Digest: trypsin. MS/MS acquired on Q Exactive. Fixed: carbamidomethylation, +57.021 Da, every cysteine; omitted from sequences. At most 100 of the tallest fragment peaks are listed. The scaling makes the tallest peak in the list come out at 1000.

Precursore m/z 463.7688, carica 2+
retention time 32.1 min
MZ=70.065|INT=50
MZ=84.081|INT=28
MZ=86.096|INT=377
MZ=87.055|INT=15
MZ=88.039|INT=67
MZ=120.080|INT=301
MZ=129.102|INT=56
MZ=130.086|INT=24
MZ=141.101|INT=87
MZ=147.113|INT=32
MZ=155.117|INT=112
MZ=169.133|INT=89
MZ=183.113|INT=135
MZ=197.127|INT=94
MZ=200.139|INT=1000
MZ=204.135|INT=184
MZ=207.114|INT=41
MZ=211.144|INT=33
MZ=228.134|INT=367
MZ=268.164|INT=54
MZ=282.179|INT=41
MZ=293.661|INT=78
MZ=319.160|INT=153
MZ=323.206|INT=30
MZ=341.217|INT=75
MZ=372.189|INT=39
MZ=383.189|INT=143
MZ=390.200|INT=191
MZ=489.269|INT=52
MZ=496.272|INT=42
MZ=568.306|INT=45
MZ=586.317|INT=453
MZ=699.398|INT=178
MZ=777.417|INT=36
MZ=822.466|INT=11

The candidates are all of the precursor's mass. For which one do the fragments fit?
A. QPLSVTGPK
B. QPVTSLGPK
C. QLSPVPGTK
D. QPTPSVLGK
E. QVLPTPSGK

Option: E; peptide: QVLPTPSGK.

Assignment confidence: 0.99
Annotated peaks: 200.14 a2; 586.32 y6; 86.10 imm L/I; 228.13 b2; 204.14 y2; 699.40 y7; 383.19 int PTPS; 293.66 y6++; 341.22 b3; 129.10 y1-H2O; 489.27 y5; 70.07 imm P; 568.31 y6-H2O; 211.14 int LP; 147.11 y1; 323.21 b3-H2O; 84.08 imm K-NH3; 130.09 y1-NH3